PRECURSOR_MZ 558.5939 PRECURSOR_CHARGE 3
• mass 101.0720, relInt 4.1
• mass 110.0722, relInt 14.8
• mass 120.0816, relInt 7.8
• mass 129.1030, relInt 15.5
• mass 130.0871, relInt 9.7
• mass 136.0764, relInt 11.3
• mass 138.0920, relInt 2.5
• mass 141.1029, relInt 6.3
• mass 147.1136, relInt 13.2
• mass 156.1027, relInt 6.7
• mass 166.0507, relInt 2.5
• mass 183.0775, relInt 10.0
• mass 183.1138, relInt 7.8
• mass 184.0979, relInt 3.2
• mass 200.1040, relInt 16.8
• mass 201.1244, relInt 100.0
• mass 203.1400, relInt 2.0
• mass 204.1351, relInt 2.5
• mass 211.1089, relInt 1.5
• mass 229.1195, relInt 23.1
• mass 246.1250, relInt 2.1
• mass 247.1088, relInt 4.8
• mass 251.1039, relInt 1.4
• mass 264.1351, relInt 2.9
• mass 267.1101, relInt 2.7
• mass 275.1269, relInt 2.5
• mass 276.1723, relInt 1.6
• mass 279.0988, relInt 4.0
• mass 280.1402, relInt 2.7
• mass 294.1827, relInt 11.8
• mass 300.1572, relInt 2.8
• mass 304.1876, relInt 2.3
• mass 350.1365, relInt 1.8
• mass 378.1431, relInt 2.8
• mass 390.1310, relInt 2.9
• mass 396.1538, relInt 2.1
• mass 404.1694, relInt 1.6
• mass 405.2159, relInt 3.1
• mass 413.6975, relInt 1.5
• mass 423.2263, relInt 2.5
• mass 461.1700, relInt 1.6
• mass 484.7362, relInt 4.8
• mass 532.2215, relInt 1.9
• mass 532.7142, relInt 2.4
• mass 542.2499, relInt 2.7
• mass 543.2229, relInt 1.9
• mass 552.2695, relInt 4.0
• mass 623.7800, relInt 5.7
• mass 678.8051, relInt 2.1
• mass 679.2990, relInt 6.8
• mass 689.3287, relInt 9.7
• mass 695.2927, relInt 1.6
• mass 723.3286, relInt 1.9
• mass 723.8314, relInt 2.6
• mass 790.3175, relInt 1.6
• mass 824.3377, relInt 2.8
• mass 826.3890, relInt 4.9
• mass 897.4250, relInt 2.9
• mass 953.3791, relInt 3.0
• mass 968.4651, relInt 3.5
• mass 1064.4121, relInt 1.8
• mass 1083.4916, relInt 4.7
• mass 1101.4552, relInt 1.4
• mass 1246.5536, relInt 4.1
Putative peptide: DLAQYDAAHHEEFK
Confidence in the match: high, 99%
Other possibilities: nothing close
PTMs: none
Molecular formula: C74H104N20O25
Monoisotopic mass: 1672.7481 Da
Mass error: +7.0 ppm
Share of listed intensity explained: 81%
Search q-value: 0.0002
Source protein: Nucleobindin-1 (NUCB1, A0A3Q2KN19)
Location: 181-194
Taxon: Equus caballus
Order not shown by the fragments: D1-L2
Ion assignments: 147.1136: y1+, 294.1827: y2+, 423.2263: y3+, 552.2695: y4+, 689.3287: y5+, 826.3890: y6+, 413.6975: y6++, 897.4250: y7+, 968.4651: y8+, 484.7362: y8++, 1083.4916: y9+, 542.2499: y9++, 1246.5536: y10+, 623.7800: y10++, 723.3286: y12++, 229.1195: b2+, 300.1572: b3+, 129.1030: y1-H2O+, 130.0871: y1-NH3+, 276.1723: y2-H2O+, 405.2159: y3-H2O+, 678.8051: y11-H2O++, 679.2990: y11-NH3++, 211.1089: b2-H2O+, 201.1244: a2+, 200.1040: int(AQ), 251.1039: int(YD-CO), 267.1101: int(HE), 275.1269: int(HH), 279.0988: int(YD), 280.1402: int(AAH), 350.1365: int(YDA), 378.1431: int(HEE-H2O), 396.1538: int(HEE), 404.1694: int(HHE), 543.2229: int(HEEF), 101.0720: Imm-Q, 110.0722: Imm-H, 120.0816: Imm-F, 136.0764: Imm-Y, 723.8314: y12++ 13C

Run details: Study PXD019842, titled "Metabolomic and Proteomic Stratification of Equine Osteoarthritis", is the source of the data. Sample origin: Equus caballus. The sample: material: synovial fluid; extract: ProteoMiner depleted. Enzyme used for proteolysis: trypsin. The experiment used Q Exactive as its mass spectrometer.